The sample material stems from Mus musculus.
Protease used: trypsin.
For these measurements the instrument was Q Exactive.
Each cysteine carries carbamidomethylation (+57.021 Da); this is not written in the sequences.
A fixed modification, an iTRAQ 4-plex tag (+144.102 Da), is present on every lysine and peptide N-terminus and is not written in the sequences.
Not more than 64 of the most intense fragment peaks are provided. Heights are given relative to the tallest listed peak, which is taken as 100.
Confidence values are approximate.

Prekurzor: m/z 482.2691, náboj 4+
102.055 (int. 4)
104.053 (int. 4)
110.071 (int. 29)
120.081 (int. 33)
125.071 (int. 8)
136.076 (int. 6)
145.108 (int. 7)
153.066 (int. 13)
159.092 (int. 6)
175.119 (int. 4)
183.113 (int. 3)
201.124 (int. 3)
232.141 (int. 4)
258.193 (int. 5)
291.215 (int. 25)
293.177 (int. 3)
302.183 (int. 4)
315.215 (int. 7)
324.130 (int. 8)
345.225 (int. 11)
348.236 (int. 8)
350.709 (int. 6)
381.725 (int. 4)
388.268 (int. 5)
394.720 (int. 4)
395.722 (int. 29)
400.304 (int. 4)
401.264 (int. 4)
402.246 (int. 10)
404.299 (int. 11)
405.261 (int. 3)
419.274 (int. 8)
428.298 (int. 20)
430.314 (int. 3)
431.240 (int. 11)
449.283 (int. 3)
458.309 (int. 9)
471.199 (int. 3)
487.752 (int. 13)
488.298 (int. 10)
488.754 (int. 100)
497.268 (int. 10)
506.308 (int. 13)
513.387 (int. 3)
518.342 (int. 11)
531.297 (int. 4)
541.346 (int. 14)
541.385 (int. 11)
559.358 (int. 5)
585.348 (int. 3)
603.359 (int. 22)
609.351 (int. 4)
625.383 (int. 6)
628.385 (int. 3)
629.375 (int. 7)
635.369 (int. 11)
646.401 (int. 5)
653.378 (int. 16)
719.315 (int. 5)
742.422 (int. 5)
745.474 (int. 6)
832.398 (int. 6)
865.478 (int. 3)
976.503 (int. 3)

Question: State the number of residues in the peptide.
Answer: 15 amino acid residues.

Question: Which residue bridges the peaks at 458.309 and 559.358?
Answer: They sit 101.049 apart, and that matches threonine (T) (residue mass 101.048).

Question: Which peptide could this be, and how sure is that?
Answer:
* SLITFEGGSMIQVQK	almost certain, 99%

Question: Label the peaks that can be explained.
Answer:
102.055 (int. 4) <immonium E>
104.053 (int. 4) <immonium M>
110.071 (int. 29) <?>
120.081 (int. 33) <immonium F>
125.071 (int. 8) <?>
136.076 (int. 6) <?>
145.108 (int. 7) <tag ion>
153.066 (int. 13) <?>
159.092 (int. 6) <?>
175.119 (int. 4) <?>
183.113 (int. 3) <?>
201.124 (int. 3) <?>
232.141 (int. 4) <b1>
258.193 (int. 5) <?>
291.215 (int. 25) <y1>
293.177 (int. 3) <?>
302.183 (int. 4) <?>
315.215 (int. 7) <?>
324.130 (int. 8) <?>
345.225 (int. 11) <b2>
348.236 (int. 8) <?>
350.709 (int. 6) <?>
381.725 (int. 4) <?>
388.268 (int. 5) <?>
394.720 (int. 4) <?>
395.722 (int. 29) <?>
400.304 (int. 4) <?>
401.264 (int. 4) <y2-18>
402.246 (int. 10) <y2-17>
404.299 (int. 11) <?>
405.261 (int. 3) <?>
419.274 (int. 8) <y2>
428.298 (int. 20) <?>
430.314 (int. 3) <a3>
431.240 (int. 11) <?>
449.283 (int. 3) <?>
458.309 (int. 9) <b3>
471.199 (int. 3) <?>
487.752 (int. 13) <?>
488.298 (int. 10) <?>
488.754 (int. 100) <?>
497.268 (int. 10) <?>
506.308 (int. 13) <?>
513.387 (int. 3) <?>
518.342 (int. 11) <y3>
531.297 (int. 4) <?>
541.346 (int. 14) <b4-18>
541.385 (int. 11) <?>
559.358 (int. 5) <b4>
585.348 (int. 3) <?>
603.359 (int. 22) <?>
609.351 (int. 4) <?>
625.383 (int. 6) <?>
628.385 (int. 3) <?>
629.375 (int. 7) <y4-17>
635.369 (int. 11) <?>
646.401 (int. 5) <y4>
653.378 (int. 16) <?>
719.315 (int. 5) <?>
742.422 (int. 5) <?>
745.474 (int. 6) <?>
832.398 (int. 6) <?>
865.478 (int. 3) <?>
976.503 (int. 3) <?>

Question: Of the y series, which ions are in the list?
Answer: y1, y2, y3 and y4.